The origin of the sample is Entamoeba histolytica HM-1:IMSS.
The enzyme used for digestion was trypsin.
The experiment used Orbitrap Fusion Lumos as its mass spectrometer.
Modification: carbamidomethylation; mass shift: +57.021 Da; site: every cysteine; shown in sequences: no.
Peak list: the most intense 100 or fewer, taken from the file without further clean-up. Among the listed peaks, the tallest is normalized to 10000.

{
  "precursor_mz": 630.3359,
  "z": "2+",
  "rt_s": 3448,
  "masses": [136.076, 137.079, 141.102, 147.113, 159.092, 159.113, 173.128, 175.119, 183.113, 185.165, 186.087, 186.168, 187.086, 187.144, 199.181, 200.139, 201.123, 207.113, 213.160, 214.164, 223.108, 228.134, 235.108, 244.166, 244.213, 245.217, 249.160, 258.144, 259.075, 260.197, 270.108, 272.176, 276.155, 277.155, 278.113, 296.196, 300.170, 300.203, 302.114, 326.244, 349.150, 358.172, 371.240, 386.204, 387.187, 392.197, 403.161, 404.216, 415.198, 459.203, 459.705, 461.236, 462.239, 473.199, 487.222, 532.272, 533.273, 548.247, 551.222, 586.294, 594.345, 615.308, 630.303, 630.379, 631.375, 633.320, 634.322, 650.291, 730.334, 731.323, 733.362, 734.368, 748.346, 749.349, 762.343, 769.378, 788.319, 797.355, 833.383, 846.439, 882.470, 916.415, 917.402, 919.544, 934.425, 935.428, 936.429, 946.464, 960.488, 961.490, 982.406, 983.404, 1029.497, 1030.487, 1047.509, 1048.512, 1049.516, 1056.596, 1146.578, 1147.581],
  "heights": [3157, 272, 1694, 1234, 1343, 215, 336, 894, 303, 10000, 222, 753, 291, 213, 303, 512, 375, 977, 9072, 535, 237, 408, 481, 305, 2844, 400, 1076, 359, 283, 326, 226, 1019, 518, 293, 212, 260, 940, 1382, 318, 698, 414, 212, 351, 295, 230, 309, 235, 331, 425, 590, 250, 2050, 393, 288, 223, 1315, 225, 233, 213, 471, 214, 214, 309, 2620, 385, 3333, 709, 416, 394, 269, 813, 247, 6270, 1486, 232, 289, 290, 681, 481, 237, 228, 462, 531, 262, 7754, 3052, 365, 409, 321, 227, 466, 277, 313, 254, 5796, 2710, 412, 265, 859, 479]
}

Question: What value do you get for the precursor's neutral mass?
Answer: Neutral mass: 1258.657 Da; formula: (m/z − 1.00728) × 2.

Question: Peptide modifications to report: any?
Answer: No, none to report.

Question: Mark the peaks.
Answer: 147.113 [y1]; 159.092 [imm(W)]; 185.165 [a2]; 186.087 [internal-GQ]; 186.168 [a2+i]; 213.160 [b2]; 214.164 [b2+i]; 258.144 [y2-H2O]; 272.176 [internal-IW-CO]; 276.155 [y2]; 300.170 [internal-IW]; 302.114 [internal-WD]; 326.244 [b3]; 358.172 [internal-TAGQ]; 386.204 [y3-H2O]; 387.187 [y3-NH3]; 403.161 [internal-WDT]; 404.216 [y3]; 415.198 [internal-IWD]; 459.203 [y8-NH3(2+)]; 459.705 [y8-NH3(2+)+i]; 461.236 [y4]; 462.239 [y4+i]; 532.272 [y5]; 533.273 [y5+i]; 615.308 [y6-H2O]; 633.320 [y6]; 634.322 [y6+i]; 730.334 [y7-H2O]; 731.323 [y7-NH3]; 748.346 [y7]; 749.349 [y7+i]; 916.415 [y8-H2O]; 917.402 [y8-NH3]; 934.425 [y8]; 935.428 [y8+i]; 936.429 [y8+2i]; 1029.497 [y9-H2O]; 1030.487 [y9-NH3]; 1047.509 [y9]; 1048.512 [y9+i]; 1049.516 [y9+2i]; 1146.578 [y10]; 1147.581 [y10+i]

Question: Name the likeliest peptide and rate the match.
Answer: IVIWDTAGQEK
Match confidence: 99%